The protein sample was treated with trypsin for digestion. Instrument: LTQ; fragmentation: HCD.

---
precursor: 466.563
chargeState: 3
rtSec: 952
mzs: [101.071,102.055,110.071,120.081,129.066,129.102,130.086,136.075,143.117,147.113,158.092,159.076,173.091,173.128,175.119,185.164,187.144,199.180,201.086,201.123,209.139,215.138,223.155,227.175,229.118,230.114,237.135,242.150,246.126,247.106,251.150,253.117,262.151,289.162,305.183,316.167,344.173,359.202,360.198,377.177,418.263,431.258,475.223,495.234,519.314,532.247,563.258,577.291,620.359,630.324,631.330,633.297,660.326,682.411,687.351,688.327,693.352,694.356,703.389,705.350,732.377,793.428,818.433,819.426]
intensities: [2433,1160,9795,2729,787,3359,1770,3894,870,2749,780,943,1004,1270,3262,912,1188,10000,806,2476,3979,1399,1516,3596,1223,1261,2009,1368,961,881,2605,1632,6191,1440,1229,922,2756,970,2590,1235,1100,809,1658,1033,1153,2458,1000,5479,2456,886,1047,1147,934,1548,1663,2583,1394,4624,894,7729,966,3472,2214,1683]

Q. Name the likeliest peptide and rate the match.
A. GGHELSLATGN[Deamidated]AGGR
Probability: 99%

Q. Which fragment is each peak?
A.
- imm(H), 110.071
- b7, 694.356
- y1, 175.119
- y4, 360.198
- y6, 532.247
- y5, 475.223
- y3, 289.162
- int(ATG), 230.114
- imm(E), 102.055
- y7, 633.297
- b6-H2O, 563.258
- y1-NH3, 158.092

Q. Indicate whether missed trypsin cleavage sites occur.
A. No missed cleavages.

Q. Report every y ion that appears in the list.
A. y1, y3, y4, y5, y6 and y7.

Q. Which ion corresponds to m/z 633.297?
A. m/z 633.297 represents y7, namely the last 7 residues (TGNAGGR), charge 1+.

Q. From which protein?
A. Superoxide dismutase [Cu-Zn] 1 (CSD1, P24704), residues 128 to 142.